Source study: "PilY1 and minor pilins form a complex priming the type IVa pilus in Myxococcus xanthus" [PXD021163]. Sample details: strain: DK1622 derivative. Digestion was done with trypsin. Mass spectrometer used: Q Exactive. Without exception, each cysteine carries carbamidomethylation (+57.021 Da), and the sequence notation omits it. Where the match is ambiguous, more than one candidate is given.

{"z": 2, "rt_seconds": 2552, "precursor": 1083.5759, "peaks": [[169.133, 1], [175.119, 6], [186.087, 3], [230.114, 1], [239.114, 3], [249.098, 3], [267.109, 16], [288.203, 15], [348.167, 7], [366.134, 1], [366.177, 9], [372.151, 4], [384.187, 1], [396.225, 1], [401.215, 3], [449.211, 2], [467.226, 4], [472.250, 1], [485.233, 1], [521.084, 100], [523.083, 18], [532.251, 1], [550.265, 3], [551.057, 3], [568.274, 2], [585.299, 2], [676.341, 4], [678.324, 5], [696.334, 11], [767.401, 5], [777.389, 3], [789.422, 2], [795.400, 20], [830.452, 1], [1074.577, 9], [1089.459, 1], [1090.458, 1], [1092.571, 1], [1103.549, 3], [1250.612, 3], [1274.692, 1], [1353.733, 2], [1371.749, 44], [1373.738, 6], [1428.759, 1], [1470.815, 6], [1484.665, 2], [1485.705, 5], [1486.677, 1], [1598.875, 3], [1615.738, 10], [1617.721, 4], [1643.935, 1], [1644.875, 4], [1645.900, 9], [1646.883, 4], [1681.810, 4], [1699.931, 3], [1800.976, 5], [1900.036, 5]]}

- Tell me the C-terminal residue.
  R (arginine).

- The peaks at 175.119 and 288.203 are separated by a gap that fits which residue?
  Observed difference: 113.084. Matching residue: leucine or isoleucine (L/I). Residue mass: 113.084.

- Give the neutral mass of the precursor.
  2165.137 Da, calculated as (m/z − 1.00728) × 2.

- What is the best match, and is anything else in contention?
  HEVTTQVPTVGTATVELDLR
Match confidence: 99%

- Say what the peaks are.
  175.119 y1, 288.203 y2, 1074.577 y10, 1274.692 y12, 1371.749 y13, 1470.815 y14, 1598.875 y15, 1699.931 y16, 1800.976 y17, 1900.036 y18, 267.109 b2, 366.177 b3, 467.226 b4, 568.274 b5, 696.334 b6, 795.400 b7, 1092.571 b10, 1353.733 y13-H2O, 249.098 b2-H2O, 348.167 b3-H2O, 449.211 b4-H2O, 550.265 b5-H2O, 678.324 b6-H2O, 777.389 b7-H2O, 239.114 a2, 767.401 a7, 230.114 internal TQ

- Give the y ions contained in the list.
  y1, y2, y10, y12, y13, y14, y15, y16, y17 and y18.